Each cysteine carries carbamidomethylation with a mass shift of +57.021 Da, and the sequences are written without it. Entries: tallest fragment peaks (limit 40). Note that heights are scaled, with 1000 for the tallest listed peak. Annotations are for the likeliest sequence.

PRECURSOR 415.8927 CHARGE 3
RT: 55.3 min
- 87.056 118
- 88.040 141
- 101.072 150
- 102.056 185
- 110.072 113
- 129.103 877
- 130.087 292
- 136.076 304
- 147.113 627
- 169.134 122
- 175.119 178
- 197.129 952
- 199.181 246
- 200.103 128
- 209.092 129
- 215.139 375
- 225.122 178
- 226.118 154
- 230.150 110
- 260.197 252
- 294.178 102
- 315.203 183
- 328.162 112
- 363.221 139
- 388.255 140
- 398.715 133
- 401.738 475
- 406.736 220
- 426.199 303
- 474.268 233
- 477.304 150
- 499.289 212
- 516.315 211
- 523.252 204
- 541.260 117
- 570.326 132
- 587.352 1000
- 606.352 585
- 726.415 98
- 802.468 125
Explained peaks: 147.113 = y1, 477.304 = y4, 606.352 = y5, 802.468 = y7, 401.738 = y7++, 541.260 = b5, 129.103 = y1-H2O, 130.087 = y1-NH3, 230.150 = y4-H2O++, 225.122 = b2-NH3, 426.199 = b4-H2O, 523.252 = b5-H2O, 101.072 = a1, 88.040 = imm D, 102.056 = imm E
Sequence: QLSDPVETTKK - probable, 90%
Chemical formula: C53H92N14O20 | Calculated mass: 1244.6612 Da | Intensity explained: 43% | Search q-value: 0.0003 | Source protein: U3 small nucleolar RNA-associated protein 10 (UTP10, P42945) | Location: 450-460 | Protein's organism: Saccharomyces cerevisiae | Precursor neutral mass: 1244.656 Da | Stretches of unproven order: Q1-D4, T8-K10

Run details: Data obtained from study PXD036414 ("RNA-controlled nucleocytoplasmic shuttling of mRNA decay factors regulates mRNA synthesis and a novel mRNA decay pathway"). The sample originates from Saccharomyces cerevisiae. Sample conditions: treatment: anti-FLAG pull-down (bait Xrn1-FLAG); extract: SDS-PAGE in-gel tryptic digest. The protein sample was treated with trypsin for digestion. The peptide ions were fragmented by HCD; the mass spectrometer was Q Exactive.